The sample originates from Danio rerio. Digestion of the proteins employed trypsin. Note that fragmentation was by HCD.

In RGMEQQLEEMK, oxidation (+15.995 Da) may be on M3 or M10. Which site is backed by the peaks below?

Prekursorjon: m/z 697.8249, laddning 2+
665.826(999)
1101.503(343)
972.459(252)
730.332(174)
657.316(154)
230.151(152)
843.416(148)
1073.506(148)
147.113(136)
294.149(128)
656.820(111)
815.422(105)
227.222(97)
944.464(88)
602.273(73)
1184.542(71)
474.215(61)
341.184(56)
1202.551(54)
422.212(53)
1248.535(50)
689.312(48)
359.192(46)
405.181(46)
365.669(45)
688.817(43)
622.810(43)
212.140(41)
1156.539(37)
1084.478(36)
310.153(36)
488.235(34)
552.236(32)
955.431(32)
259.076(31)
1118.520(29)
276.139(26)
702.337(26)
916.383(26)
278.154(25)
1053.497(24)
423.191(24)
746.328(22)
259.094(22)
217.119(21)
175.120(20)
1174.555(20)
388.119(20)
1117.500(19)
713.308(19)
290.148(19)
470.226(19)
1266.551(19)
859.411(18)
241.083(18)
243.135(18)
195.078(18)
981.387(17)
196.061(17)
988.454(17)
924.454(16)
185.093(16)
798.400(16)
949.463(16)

The answer is M10, corresponding to RGMEQQLEEM[Oxidation]K. The ion evidence from b6 at 730.332, b8 at 972.459 and b9 at 1101.503 matches a modified M10 and not a modification on M3.

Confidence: confident
Peak identities: {"147.113": "y1", "230.151": "y2-CH4SO", "276.139": "y2-H2O", "294.149": "y2", "359.192": "y3-CH4SO", "365.669": "b6^2", "405.181": "y3-H2O", "422.212": "b7^2", "423.191": "y3", "474.215": "b4", "488.235": "y4-CH4SO", "552.236": "y4", "602.273": "b5", "665.826": "precursor-CH4SO^2", "688.817": "precursor-H2O^2", "689.312": "precursor-NH3^2", "702.337": "a6", "713.308": "b6-NH3", "730.332": "b6", "815.422": "a7", "843.416": "b7", "944.464": "a8", "955.431": "b8-NH3", "972.459": "b8", "1073.506": "a9", "1084.478": "b9-NH3", "1101.503": "b9", "1184.542": "b10-CH4SO", "1248.535": "b10"}